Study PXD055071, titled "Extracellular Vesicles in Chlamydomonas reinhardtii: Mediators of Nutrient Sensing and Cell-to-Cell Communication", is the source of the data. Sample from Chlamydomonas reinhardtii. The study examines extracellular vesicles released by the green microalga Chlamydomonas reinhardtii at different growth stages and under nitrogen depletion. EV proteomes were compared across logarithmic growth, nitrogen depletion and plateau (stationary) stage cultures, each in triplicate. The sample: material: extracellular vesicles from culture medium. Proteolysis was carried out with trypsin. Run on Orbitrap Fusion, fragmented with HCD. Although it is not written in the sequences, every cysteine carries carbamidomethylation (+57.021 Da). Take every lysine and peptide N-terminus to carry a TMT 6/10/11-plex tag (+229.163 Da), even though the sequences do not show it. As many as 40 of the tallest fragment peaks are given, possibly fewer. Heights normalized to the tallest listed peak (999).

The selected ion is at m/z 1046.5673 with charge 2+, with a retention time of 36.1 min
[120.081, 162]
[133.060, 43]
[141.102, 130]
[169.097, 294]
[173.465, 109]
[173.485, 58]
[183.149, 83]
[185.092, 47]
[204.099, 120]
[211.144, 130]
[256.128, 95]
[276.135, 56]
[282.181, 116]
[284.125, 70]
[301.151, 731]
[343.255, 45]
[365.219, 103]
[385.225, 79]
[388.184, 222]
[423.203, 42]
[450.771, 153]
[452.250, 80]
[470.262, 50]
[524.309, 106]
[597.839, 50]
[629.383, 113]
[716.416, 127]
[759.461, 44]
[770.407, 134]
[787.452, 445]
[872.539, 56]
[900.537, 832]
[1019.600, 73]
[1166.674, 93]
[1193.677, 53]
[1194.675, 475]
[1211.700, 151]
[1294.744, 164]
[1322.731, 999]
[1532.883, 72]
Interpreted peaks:
m/z 133.060: y1 +N
m/z 204.099: y2 +A
m/z 301.151: y3 +P
m/z 388.184: y4 +S
m/z 770.407: y8
m/z 343.255: b1 +L
m/z 629.383: b5
m/z 716.416: b6 +S
m/z 787.452: b7 +A
m/z 900.537: b8 +L
m/z 1194.675: b10 +FF
m/z 1322.731: b11 +Q
m/z 1532.883: b13 +PL
m/z 284.125: y3-NH3
m/z 759.461: a7
m/z 872.539: a8
m/z 1166.674: a10
m/z 1294.744: a11
m/z 141.102: internal PA-CO
m/z 169.097: internal PA
m/z 183.149: internal PL-CO
m/z 185.092: internal SP
m/z 211.144: internal PL
m/z 256.128: internal SPA
m/z 276.135: internal FQ
m/z 282.181: internal PLA
m/z 423.203: internal FFQ
m/z 470.262: internal PLATS
m/z 120.081: Imm-F
Putative IDs:
* LGTGASALFFQPLATSPAN	99%
Modifications: only the fixed ones
Formula: C93[13C]4H151N22[15N]O28
Calculated mass: 2091.1203 Da
Mass error: -0.1 ppm
Backbone bonds with an ion: 12 of 18
Measured neutral mass: 2091.120 Da
Specificity: one end was not made by the enzyme
Residues the ladder does not order: G2-A5, P12-L13, A14-T15